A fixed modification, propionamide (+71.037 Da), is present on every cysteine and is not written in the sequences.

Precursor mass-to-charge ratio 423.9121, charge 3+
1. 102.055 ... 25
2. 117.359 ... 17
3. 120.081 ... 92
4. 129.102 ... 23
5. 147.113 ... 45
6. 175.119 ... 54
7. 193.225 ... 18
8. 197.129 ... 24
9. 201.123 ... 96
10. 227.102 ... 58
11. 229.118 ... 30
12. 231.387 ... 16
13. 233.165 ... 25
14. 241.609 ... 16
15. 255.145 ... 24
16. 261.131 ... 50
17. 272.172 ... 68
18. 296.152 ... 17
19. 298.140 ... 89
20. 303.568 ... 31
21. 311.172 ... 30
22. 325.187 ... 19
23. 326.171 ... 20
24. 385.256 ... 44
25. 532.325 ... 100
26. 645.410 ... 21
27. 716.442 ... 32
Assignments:
532.325: y4
201.123: a2
120.081: imm F
298.140: int PEA
272.172: y2
227.102: int PE
175.119: y1
385.256: y3
716.442: y6
229.118: b2
102.055: imm E
255.145: y2-17
197.129: int VP
645.410: y5
326.171: int VPE
Suggested sequence: DIVPEALFLPR
Certainty: near certain
Molecular formula: C60H96N14O16; Calculated mass: 1268.7129 Da; Bond coverage: 7 of 10; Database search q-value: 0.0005; Protein: Cadherin-6 (CDH6, Q3SWX5); Taxon: Bos taurus

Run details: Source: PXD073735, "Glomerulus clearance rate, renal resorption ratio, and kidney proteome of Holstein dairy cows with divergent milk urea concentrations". Species of origin: Bos taurus. Recorded for this sample: strain: German Holstein; material: kidney cortex and medulla; medium: total mixed ration, 15% crude protein. Protein digestion was performed with trypsin. Measurements were performed with Q Exactive HF as the instrument.